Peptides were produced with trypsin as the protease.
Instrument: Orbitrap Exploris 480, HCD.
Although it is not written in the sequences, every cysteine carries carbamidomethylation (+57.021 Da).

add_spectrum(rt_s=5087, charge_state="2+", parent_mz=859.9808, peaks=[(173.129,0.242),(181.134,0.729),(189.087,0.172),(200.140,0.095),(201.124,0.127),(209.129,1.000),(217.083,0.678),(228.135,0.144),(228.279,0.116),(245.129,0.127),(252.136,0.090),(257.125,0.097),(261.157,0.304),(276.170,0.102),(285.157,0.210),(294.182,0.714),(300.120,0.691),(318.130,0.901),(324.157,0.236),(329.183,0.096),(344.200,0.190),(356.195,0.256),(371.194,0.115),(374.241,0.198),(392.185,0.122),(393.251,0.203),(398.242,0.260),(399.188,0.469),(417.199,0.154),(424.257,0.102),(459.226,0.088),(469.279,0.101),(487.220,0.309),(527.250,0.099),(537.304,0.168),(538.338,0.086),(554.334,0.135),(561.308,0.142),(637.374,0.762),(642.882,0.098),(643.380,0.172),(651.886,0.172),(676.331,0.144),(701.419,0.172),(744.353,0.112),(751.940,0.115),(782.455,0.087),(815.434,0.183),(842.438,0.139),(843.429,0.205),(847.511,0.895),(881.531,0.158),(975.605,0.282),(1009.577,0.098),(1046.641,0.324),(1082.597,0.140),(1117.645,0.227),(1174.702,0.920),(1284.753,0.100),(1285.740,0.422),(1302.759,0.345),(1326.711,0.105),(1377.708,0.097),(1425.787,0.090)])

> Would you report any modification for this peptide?
No, there is none to report.

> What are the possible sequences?
SETVQGAAKPLPFVFK - almost certain

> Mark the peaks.
m/z 173.129: int(TV-CO)
m/z 189.087: a2
m/z 200.140: int(AK)
m/z 201.124: int(TV)
m/z 217.083: b2
m/z 228.135: int(VQ)
m/z 245.129: int(PF)
m/z 257.125: int(QGA)
m/z 276.170: y2-H2O
m/z 285.157: int(VQG)
m/z 294.182: y2
m/z 300.120: b3-H2O
m/z 318.130: b3
m/z 329.183: int(TVQ)
m/z 344.200: int(PFV)
m/z 356.195: int(VQGA)
m/z 393.251: y3
m/z 399.188: b4-H2O
m/z 417.199: b4
m/z 527.250: b5-H2O
m/z 554.334: int(PLPFV)
m/z 637.374: y5
m/z 651.886: y12²⁺
m/z 701.419: y13²⁺
m/z 744.353: b8
m/z 751.940: y14²⁺
m/z 847.511: y7
m/z 975.605: y8
m/z 1046.641: y9
m/z 1082.597: b11
m/z 1174.702: y11
m/z 1285.740: y12-NH3
m/z 1302.759: y12
m/z 1326.711: b13
m/z 1425.787: b14

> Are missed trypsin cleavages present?
None present.

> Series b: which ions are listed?
b2, b3, b4, b8, b11, b13 and b14.